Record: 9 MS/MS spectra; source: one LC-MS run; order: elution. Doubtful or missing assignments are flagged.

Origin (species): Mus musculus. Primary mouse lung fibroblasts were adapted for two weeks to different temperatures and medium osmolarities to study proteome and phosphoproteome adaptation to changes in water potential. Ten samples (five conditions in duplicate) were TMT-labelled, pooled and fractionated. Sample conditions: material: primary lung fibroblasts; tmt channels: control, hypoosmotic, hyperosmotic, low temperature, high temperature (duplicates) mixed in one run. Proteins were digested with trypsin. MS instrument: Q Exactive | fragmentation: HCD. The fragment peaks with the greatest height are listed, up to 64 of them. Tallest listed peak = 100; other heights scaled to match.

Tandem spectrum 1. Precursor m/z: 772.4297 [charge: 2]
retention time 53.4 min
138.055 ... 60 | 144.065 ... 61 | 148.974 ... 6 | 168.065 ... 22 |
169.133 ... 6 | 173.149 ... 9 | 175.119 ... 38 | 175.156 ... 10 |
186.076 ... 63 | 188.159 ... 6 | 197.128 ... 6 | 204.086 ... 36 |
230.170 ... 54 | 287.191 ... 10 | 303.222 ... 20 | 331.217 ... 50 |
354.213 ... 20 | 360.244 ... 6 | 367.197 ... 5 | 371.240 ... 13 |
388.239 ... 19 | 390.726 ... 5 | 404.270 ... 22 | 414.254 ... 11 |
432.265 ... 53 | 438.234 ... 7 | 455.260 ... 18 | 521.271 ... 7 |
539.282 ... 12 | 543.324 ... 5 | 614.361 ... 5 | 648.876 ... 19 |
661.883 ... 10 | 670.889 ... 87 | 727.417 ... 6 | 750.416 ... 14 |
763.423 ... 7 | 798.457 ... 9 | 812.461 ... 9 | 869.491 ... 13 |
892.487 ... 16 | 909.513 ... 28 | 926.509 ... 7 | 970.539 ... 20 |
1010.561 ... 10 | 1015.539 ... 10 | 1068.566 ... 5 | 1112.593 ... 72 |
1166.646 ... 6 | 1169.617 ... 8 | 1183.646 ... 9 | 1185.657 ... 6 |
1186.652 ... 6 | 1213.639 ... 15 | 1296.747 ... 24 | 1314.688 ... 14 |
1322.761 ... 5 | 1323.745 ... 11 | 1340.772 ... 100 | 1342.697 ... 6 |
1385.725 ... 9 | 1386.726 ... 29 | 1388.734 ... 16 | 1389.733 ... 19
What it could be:
1. [+229.1629]-TTPPTAATPVR with O-linked sugar of composition HexNAc1 (+203.079 Da) (unlocalised) | 90%
Fragment ions: y1 +R 175.119, y3 +PV 371.240, y5 +AT 543.324, y6 +A 614.361, y8 +PT 812.461, y9 +P 909.513, y9(2+) 455.260, y10 +T 1010.561, b1 +[+229.1629]-T 331.217, b2 +T 432.265, b5 +PPT 727.417, b6 +A 798.457, b7 +A 869.491, b8 +T 970.539, y3-NH3 354.213, y9-NH3 892.487, b2-H2O 414.254, a1 303.222, a2 404.270, HexNAc fragment oxonium 138.055, HexNAc fragment oxonium 144.065, HexNAc-2H2O oxonium 168.065, HexNAc-H2O oxonium 186.076, HexNAc oxonium 204.086, Y0(2+) 670.889, Y0 1340.772, internal PV-CO 169.133, internal PV 197.128, internal PPTA 367.197, internal PPTAA 438.234, internal PPTAAT 539.282, intact tag 230.170

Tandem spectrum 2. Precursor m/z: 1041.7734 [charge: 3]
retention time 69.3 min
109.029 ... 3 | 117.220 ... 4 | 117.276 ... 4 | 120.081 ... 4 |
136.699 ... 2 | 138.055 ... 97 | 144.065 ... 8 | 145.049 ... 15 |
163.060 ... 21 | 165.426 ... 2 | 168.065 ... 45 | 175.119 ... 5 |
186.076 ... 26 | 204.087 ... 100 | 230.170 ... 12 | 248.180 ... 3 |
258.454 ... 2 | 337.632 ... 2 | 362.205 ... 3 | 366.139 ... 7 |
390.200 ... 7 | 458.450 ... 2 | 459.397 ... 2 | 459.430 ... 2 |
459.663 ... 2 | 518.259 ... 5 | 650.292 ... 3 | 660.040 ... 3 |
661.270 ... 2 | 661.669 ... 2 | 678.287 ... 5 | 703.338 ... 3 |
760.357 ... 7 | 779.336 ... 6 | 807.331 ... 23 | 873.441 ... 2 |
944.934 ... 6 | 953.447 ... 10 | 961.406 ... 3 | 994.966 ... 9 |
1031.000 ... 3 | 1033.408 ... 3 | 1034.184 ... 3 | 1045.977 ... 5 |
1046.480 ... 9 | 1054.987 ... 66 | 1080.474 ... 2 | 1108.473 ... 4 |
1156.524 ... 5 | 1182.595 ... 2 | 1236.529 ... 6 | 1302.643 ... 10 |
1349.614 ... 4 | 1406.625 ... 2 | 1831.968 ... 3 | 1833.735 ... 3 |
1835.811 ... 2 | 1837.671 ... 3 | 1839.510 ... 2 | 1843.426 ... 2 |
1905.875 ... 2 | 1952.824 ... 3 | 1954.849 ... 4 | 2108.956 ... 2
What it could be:
1. [+229.1629]-C[+57.0215]QC[+57.0215]EPGFQLGPNN[+1216.4229]R at M+1 | 90%
Fragment ions: y1 +R 175.119, b1 +[+229.1629]-C[+57.0215] 390.200, b2 +Q 518.259, b3 +C[+57.0215] 678.287, b4 +E 807.331, b6 +PG 961.406, b7 +F 1108.473, b8 +Q 1236.529, b9 +L 1349.614, b10 +G 1406.625, a1 362.205, a3 650.292, a4 779.336, a7 1080.474, HexNAc fragment oxonium 138.055, HexNAc fragment oxonium 144.065, HexNAc-2H2O oxonium 168.065, HexNAc-H2O oxonium 186.076, HexNAc oxonium 204.087, HexHexNAc oxonium 366.139, Y0(2+) 953.447, Y1(2+) 1054.987, Y2(2+) 1156.524, Y0 1905.875, Y1 2108.956, immonium F 120.081, intact tag 230.170

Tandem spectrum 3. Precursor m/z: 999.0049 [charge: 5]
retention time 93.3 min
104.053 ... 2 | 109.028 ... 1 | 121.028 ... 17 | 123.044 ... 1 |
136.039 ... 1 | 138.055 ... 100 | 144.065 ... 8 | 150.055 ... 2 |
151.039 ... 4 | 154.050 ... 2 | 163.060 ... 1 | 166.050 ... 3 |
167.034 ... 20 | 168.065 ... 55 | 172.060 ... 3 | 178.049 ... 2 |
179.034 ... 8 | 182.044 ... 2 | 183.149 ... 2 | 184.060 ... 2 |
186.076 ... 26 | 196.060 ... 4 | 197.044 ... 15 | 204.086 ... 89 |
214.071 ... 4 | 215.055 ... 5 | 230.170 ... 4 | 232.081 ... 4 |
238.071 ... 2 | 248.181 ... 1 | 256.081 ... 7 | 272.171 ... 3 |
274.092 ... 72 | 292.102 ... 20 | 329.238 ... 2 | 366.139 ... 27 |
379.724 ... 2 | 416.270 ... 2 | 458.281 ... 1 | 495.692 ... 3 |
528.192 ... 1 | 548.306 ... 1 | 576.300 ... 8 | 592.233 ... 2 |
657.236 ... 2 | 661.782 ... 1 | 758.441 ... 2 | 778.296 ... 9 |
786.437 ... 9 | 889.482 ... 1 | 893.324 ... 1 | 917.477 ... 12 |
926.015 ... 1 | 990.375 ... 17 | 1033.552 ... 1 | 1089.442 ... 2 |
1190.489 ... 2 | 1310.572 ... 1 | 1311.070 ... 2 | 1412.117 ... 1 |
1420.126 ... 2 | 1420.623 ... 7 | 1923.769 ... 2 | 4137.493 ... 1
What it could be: unassigned

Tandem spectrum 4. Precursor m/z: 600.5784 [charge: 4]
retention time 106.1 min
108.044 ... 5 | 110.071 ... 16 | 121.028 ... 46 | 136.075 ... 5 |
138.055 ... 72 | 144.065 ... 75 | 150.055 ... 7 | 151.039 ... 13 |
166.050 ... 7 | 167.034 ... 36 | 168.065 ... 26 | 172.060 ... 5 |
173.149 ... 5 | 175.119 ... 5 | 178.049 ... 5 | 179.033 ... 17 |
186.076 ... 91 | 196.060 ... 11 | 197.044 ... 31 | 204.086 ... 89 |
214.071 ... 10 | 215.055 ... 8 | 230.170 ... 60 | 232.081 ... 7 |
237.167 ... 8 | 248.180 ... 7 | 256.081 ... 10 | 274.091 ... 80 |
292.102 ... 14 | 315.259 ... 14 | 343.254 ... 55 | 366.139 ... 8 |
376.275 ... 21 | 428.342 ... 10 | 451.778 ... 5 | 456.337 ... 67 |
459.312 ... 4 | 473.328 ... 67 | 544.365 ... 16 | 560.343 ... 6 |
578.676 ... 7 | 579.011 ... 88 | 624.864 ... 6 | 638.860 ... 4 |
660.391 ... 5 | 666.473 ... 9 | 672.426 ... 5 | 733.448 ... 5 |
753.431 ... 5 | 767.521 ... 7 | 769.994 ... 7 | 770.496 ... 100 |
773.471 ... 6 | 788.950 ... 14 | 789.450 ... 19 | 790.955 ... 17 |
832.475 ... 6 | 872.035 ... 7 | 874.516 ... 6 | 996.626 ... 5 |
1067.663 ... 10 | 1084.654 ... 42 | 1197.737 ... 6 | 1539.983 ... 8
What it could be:
1. [+229.1629]-LIPLTTQAPK[+229.1629] + O-linked sugar of composition HexNAc2Hex1NeuAc1 (+859.307 Da) (site open) | 90%
Fragment ions: y1 +K[+229.1629] 376.275, y2 +P 473.328, y2(2+) 237.167, y3 +A 544.365, y4 +Q 672.426, y5 +T 773.471, y6 +T 874.516, y8 +PL 1084.654, y9 +I 1197.737, b1 +[+229.1629]-L 343.254, b2 +I 456.337, b4 +PL 666.473, b5 +T 767.521, b7 +TQ 996.626, b8 +A 1067.663, a1 315.259, a2 428.342, HexNAc fragment oxonium 138.055, HexNAc fragment oxonium 144.065, HexNAc-2H2O oxonium 168.065, HexNAc-H2O oxonium 186.076, HexNAc oxonium 204.086, NeuAc-H2O oxonium 274.091, NeuAc oxonium 292.102, HexHexNAc oxonium 366.139, Y0(2+) 770.496, Y1(2+) 872.035, Y0 1539.983, intact tag 230.170

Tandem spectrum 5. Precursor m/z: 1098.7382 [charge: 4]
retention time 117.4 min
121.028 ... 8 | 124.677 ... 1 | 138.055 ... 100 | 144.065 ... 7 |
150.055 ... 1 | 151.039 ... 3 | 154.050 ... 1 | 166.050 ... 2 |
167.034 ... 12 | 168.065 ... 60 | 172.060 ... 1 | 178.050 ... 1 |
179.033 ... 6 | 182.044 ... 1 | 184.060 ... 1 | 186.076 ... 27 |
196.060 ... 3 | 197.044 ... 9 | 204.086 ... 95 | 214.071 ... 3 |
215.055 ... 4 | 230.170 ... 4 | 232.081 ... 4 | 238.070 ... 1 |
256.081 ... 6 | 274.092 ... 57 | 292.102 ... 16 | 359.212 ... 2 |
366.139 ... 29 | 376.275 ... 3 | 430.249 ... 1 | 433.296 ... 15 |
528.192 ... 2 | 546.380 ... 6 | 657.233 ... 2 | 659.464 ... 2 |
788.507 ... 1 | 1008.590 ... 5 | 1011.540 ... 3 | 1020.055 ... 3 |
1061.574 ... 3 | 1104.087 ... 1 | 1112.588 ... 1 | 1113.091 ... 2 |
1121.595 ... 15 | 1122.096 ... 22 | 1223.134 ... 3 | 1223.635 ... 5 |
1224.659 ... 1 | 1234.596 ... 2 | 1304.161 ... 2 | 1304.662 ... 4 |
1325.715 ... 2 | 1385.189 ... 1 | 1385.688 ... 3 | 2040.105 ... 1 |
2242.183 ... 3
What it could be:
1. [+229.1629]-EAGNITTDGYEILGK[+229.1629] with an N-glycan of about 2353 Da, composition not settled | 90%
Fragment ions: y1 +K[+229.1629] 376.275, y2 +G 433.296, y3 +L 546.380, y4 +I 659.464, y5 +E 788.507, y7 +GY 1008.590, y9 +TD 1224.659, y10 +T 1325.715, b1 +[+229.1629]-E 359.212, b2 +A 430.249, HexNAc fragment oxonium 138.055, HexNAc fragment oxonium 144.065, HexNAc-2H2O oxonium 168.065, HexNAc-H2O oxonium 186.076, HexNAc oxonium 204.086, HexHexNAc oxonium 366.139, Hex2HexNAc oxonium 528.192, Y0(2+) 1020.055, Y1(2+) 1121.595, Y2(2+) 1223.134, Y3(2+) 1304.161, Y4(2+) 1385.189, Y1 2242.183, intact tag 230.170, Y1(2+) isotope 1122.096, Y2(2+) isotope 1223.635, Y3(2+) isotope 1304.662, Y4(2+) isotope 1385.688

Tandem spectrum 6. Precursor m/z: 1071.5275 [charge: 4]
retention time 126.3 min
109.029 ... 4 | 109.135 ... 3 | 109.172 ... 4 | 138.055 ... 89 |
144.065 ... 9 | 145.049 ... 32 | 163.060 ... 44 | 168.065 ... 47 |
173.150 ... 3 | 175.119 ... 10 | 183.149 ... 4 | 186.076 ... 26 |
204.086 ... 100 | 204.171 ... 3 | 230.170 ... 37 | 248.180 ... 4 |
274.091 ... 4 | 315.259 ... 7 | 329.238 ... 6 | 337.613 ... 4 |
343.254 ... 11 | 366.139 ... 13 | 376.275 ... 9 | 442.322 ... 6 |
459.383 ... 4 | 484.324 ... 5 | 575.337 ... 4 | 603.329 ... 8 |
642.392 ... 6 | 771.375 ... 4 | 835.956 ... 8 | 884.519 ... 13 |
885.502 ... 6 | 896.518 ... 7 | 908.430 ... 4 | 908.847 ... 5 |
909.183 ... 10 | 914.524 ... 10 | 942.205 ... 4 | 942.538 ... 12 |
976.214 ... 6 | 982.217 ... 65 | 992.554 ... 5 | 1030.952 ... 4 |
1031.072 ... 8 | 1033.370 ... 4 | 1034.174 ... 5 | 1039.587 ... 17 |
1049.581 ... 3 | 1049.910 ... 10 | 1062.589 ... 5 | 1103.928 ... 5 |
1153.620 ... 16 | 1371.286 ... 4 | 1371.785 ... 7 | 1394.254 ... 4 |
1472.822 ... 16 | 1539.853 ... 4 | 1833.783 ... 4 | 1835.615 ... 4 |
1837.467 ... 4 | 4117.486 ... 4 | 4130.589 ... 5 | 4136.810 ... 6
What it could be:
1. [+229.1629]-ISTN[+1540.5285]ITLVC[+57.0215]K[+229.1629]PGDLESAPVLR at M+1 | 90%
Fragment ions: y1 +R 175.119, y4 +PVL 484.324, y6 +SA 642.392, y8 +LE 884.519, y11 +PGD 1153.620, y13(2+) +C[+57.0215]K[+229.1629] 835.956, y16(2+) +TLV 992.554, b1 +[+229.1629]-I 343.254, a1 315.259, HexNAc fragment oxonium 138.055, HexNAc fragment oxonium 144.065, HexNAc-2H2O oxonium 168.065, HexNAc-H2O oxonium 186.076, HexNAc oxonium 204.086, HexHexNAc oxonium 366.139, Y0(3+) 914.524, Y1(3+) 982.217, Y2(3+) 1049.910, Y3(3+) 1103.928, Y0(2+) 1371.286, Y1(2+) 1472.822, intact tag 230.170, Y0(2+) isotope 1371.785

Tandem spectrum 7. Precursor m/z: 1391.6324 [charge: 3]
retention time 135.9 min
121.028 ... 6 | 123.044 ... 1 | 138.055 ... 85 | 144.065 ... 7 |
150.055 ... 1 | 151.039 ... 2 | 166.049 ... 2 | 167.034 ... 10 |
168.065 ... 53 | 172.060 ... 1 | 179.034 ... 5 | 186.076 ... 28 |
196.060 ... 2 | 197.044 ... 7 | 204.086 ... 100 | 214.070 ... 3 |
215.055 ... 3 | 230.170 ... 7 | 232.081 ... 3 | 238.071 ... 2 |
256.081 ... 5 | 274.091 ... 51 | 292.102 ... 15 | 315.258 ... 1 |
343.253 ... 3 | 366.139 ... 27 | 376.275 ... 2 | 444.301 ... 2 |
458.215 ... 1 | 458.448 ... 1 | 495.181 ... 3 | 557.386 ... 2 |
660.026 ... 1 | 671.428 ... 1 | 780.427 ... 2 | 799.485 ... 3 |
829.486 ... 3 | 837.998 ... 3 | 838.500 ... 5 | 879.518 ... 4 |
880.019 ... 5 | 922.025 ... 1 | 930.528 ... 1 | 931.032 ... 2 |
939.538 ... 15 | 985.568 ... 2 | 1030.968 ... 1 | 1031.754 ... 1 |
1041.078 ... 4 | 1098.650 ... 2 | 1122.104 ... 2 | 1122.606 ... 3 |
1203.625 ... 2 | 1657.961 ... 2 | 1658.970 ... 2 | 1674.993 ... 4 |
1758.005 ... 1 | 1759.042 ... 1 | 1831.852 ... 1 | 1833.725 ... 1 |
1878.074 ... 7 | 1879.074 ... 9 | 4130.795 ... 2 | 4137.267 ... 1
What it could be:
1. [+229.1629]-LTINQWISN[+2495.8679]K[+229.1629] at M+2 | 90%
Fragment ions: y1 +K[+229.1629] 376.275, b1 +[+229.1629]-L 343.253, b2 +T 444.301, b3 +I 557.386, b4 +N 671.428, b5 +Q 799.485, b6 +W 985.568, b7 +I 1098.650, a1 315.258, HexNAc fragment oxonium 138.055, HexNAc fragment oxonium 144.065, HexNAc-2H2O oxonium 168.065, HexNAc-H2O oxonium 186.076, HexNAc oxonium 204.086, NeuAc-H2O oxonium 274.091, NeuAc oxonium 292.102, HexHexNAc oxonium 366.139, Y0(2+) 837.998, Y1(2+) 939.538, Y2(2+) 1041.078, Y3(2+) 1122.104, Y0 1674.993, Y1 1878.074, intact tag 230.170, Y0(2+) isotope 838.500, Y3(2+) isotope 1122.606, Y1 isotope 1879.074

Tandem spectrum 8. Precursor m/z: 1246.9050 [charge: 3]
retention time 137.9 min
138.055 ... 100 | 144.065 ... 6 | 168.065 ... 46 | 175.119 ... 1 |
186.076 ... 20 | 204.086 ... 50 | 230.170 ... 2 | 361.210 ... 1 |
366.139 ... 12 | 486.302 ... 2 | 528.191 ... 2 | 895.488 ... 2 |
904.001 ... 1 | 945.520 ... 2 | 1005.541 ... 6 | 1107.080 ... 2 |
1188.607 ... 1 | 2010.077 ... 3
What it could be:
1. [+229.1629]-MIENGSLSFLPTLR with an N-glycan of about 1931 Da, composition not settled, taking the precursor as the M+1 isotope peak | 90%
Fragment ions: y1 +R 175.119, y4 +PTL 486.302, b1 +[+229.1629]-M 361.210, HexNAc fragment oxonium 138.055, HexNAc fragment oxonium 144.065, HexNAc-2H2O oxonium 168.065, HexNAc-H2O oxonium 186.076, HexNAc oxonium 204.086, HexHexNAc oxonium 366.139, Hex2HexNAc oxonium 528.191, Y0(2+) 904.001, Y1(2+) 1005.541, Y2(2+) 1107.080, Y1 2010.077, intact tag 230.170

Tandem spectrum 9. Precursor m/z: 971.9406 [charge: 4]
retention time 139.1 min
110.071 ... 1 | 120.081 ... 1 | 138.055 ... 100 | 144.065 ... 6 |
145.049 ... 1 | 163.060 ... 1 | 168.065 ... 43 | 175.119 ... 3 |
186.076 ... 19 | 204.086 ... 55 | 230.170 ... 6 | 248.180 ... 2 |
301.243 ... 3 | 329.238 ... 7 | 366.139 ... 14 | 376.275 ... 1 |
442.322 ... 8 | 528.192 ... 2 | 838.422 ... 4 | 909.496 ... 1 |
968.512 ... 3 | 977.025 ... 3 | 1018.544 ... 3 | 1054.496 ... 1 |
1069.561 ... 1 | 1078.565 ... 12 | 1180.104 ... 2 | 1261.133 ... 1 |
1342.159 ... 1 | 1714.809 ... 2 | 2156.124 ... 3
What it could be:
1. [+229.1629]-VLPFNVTDYC[+57.0215]QLVR, glycosylated (about 1931 Da of glycan, composition uncertain), taking the precursor as the M+1 isotope peak | 90%
Fragment ions: y1 +R 175.119, y6 838.422, y8 +TD 1054.496, b1 +[+229.1629]-V 329.238, b2 +L 442.322, a1 301.243, HexNAc fragment oxonium 138.055, HexNAc fragment oxonium 144.065, HexNAc-2H2O oxonium 168.065, HexNAc-H2O oxonium 186.076, HexNAc oxonium 204.086, HexHexNAc oxonium 366.139, Hex2HexNAc oxonium 528.192, Y0(2+) 977.025, Y1(2+) 1078.565, Y2(2+) 1180.104, Y3(2+) 1261.133, Y4(2+) 1342.159, Y1 2156.124, immonium F 120.081, intact tag 230.170